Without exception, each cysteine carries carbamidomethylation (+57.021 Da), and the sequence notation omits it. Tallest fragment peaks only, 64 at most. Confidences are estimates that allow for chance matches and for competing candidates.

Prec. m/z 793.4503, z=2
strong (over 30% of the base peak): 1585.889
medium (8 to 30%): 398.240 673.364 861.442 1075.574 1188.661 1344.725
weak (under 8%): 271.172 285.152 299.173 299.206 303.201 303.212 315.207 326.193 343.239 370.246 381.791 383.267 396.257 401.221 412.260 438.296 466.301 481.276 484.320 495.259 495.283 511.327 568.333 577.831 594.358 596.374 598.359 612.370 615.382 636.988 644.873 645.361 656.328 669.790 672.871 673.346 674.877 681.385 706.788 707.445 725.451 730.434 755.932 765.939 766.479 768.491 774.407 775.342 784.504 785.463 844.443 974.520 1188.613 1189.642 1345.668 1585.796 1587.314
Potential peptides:
  GAIGVITLSTPSGEKR (near certain, 99%)
PTMs: none
Molecular formula: C68H120N20O23
Precursor error: +1.6 ppm
Share of listed intensity explained: 79%
Protein: Aminopeptidase (CCNA_02933, A0A0H3CBT6)
Taxon: Caulobacter vibrioides
Observed mass: 1584.886 Da
Order not shown by the fragments: G1-I3, P11-E14, K15-R16
Peak identities:
  299.173 b4
  303.212 y2
  370.246 a5
  383.267 internal-IGVI
  398.240 b5
  511.327 b6
  594.358 b7-H2O
  612.370 b7
  656.328 y6-NH3
  672.871 y13^2
  673.364 y6
  707.445 b8-H2O
  725.451 b8
  755.932 y15-H2O^2
  774.407 y7
  861.442 y8
  974.520 y9
  1075.574 y10
  1188.661 y11
  1344.725 y13
  1585.889 prec

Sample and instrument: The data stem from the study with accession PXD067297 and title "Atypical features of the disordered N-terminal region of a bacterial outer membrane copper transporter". Sample origin: Caulobacter vibrioides NA1000. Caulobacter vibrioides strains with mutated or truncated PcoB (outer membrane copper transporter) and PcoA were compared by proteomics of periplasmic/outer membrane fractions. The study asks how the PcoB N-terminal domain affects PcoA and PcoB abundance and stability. Protease used: trypsin. Measured on timsTOF Pro.